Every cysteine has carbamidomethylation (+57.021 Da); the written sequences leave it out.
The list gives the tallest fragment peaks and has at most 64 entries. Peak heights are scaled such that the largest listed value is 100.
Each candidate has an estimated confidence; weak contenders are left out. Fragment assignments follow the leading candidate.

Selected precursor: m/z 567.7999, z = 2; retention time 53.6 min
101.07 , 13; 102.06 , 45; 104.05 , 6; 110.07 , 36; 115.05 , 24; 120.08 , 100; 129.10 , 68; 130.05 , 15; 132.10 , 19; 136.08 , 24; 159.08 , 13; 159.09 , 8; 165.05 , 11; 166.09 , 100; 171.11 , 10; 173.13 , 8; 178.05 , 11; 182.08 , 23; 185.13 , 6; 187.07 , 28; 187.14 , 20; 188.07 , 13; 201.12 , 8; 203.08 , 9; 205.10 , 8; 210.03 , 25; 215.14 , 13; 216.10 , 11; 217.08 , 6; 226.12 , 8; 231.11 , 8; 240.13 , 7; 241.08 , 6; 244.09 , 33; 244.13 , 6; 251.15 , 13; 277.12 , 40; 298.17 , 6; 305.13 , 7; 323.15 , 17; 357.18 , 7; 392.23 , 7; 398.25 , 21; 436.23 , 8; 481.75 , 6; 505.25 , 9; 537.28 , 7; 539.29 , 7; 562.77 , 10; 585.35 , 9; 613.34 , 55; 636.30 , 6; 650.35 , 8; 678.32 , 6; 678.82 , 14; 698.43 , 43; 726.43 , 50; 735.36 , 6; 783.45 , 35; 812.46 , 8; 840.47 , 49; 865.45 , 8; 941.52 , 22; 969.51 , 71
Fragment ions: y1 at 166.09 | b3 at 398.25 | b5 at 613.34 | b6 at 726.43 | b7 at 783.45 | b7++ at 392.23 | b8 at 840.47 | b9 at 969.51 | y2-H2O at 277.12 | b5-H2O++ at 298.17 | a6 at 698.43 | a9 at 941.52 | int(GG) at 115.05 | int(GE-CO) at 159.08 | int(IG) at 171.11 | int(GE) at 187.07 | int(QS) at 216.10 | int(GGE) at 244.09 | int(IGGE) at 357.18 | imm(Q) at 101.07 | imm(E) at 102.06 | imm(F) at 120.08
Candidates:
  RIQSQIGGEF | very likely
Modified residues: none; Molecular formula: C49H79N15O16; Calculated mass: 1133.5829 Da; Precursor error: +2.0 ppm; Share of listed intensity explained: 60%; Backbone bonds with an ion: 6 of 9; Residues the ladder does not order: R1-Q3, S4-Q5

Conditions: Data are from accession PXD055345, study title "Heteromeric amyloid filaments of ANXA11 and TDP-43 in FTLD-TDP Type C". The sample analysed here came from Homo sapiens. Conditions of this sample: material: prefrontal cortex, sarkosyl-insoluble filament extract; clinical group: FTLD-TDP type C; extract: sarkosyl-insoluble, chymotrypsin digest; fraction: 2. The protein sample was treated with chymotrypsin for digestion. Fragmentation was carried out by HCD, with Q Exactive Plus as the instrument.